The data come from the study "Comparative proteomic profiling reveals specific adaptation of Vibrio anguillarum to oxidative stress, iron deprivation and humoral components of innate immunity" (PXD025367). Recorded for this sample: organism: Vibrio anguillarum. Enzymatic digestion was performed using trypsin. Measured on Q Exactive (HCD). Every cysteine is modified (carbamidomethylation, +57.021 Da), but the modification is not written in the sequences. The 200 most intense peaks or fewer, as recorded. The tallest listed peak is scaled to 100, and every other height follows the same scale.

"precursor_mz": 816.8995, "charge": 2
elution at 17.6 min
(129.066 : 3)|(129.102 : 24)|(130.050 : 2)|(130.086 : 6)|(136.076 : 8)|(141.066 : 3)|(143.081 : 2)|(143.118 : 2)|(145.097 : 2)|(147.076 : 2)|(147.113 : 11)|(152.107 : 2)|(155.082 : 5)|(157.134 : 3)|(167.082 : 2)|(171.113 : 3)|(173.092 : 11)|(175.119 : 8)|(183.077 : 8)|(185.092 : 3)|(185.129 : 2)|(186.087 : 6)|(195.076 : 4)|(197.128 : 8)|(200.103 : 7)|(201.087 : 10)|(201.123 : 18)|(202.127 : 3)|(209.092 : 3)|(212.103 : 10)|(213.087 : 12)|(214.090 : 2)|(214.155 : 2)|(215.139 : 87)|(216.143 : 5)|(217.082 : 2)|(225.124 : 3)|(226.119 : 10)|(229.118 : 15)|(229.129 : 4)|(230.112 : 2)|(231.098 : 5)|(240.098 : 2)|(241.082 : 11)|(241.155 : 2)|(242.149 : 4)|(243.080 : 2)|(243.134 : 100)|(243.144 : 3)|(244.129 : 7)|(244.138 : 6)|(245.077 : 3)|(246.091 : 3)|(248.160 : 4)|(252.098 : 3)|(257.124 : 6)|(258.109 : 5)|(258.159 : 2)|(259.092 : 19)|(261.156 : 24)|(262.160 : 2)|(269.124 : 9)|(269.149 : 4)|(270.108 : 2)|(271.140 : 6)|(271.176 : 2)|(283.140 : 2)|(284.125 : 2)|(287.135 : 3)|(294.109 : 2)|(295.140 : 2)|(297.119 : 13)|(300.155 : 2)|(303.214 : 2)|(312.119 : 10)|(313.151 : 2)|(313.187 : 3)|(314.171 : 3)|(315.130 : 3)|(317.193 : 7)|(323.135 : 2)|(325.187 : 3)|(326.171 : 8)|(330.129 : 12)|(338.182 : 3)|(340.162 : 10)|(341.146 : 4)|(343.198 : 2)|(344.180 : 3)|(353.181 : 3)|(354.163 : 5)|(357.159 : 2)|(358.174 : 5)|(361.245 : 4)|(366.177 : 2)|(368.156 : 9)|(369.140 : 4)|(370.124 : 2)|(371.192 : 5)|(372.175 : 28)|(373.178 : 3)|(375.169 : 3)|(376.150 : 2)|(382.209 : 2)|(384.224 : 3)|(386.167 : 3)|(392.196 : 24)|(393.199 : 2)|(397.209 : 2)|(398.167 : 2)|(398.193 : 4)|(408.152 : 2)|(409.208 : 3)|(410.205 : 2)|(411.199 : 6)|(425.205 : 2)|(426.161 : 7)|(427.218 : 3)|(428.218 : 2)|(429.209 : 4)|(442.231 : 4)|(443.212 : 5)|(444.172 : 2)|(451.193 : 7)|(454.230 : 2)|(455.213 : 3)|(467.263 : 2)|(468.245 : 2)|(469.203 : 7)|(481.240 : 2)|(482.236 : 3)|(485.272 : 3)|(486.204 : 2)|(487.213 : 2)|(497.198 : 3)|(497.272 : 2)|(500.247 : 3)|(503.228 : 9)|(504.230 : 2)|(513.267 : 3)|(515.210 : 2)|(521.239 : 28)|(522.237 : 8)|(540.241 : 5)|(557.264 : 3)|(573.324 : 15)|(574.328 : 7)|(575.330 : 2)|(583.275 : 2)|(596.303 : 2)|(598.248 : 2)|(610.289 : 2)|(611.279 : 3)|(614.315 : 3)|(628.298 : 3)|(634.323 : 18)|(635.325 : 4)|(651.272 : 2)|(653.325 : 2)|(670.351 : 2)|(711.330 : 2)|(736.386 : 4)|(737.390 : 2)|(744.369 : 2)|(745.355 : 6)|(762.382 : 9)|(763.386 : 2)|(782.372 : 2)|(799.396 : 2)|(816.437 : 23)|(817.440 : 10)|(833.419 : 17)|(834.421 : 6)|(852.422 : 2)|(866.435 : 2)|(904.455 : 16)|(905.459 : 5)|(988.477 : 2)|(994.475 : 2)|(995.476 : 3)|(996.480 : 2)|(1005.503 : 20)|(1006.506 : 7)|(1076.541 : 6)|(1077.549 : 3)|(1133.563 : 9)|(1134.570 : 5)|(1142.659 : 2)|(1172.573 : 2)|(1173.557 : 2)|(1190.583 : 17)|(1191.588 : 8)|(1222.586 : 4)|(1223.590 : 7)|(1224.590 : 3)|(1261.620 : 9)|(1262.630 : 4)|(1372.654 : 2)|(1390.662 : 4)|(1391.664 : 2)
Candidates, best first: {"LEEAGGATAAQIEMNK": 0.99}
Monoisotopic mass: 1631.7825 Da; Mass error: +1.2 ppm; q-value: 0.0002; Observed mass: 1631.784 Da
Fragment assignments:
ion	m/z
int. AG	129.066
y1-H2O	129.102
y1-NH3	130.086
int. AA	143.081
int. AT-CO	145.097
y1	147.113
int. AT-H2O	155.082
int. AT	173.092
int. EA-H2O	183.077
int. AGG	186.087
int. AQ	200.103
int. EA	201.087
int. GAT-H2O	212.103
int. QI-CO	214.155
a2	215.139
a2+i	216.143
b2-H2O	225.124
int. GAT	230.112
int. EE-CO	231.098
int. EAG-H2O	240.098
int. EE-H2O	241.082
int. QI	242.149
b2	243.134
y2-H2O	243.144
y2-NH3	244.129
b2+i	244.138
int. MN	246.091
int. AGGA	257.124
int. EAG	258.109
int. EE	259.092
y2	261.156
y2+i	262.160
int. AAQ	271.140
int. GGAT	287.135
int. EEA-H2O	312.119
int. AQI	313.187
int. EAGG	315.130
int. EEA	330.129
a3	344.180
int. QIE-H2O	353.181
b3-H2O	354.163
int. QIE	371.192
b3	372.175
b3+i	373.178
y3-NH3	375.169
int. AAQI	384.224
y3	392.196
y3+i	393.199
b4-H2O	425.205
int. AQIE	442.231
b4	443.212
y4-H2O	503.228
y4-H2O+i	504.230
y4	521.239
y4+i	522.237
b7-H2O	610.289
b7	628.298
y5	634.323
y5+i	635.325
b8-H2O	711.330
y6-H2O	744.369
y6-NH3	745.355
y6	762.382
y6+i	763.386
b9-H2O	782.372
y7	833.419
y7+i	834.421
y8	904.455
y8+i	905.459
y9-NH3	988.477
y9	1005.503
y9+i	1006.506
y10	1076.541
y10+i	1077.549
y11	1133.563
y11+i	1134.570
y12-H2O	1172.573
y12-NH3	1173.557
y12	1190.583
y12+i	1191.588
b13-H2O	1223.590
b13-H2O+i	1224.590
y13	1261.620
y13+i	1262.630
b14	1372.654
y14	1390.662
y14+i	1391.664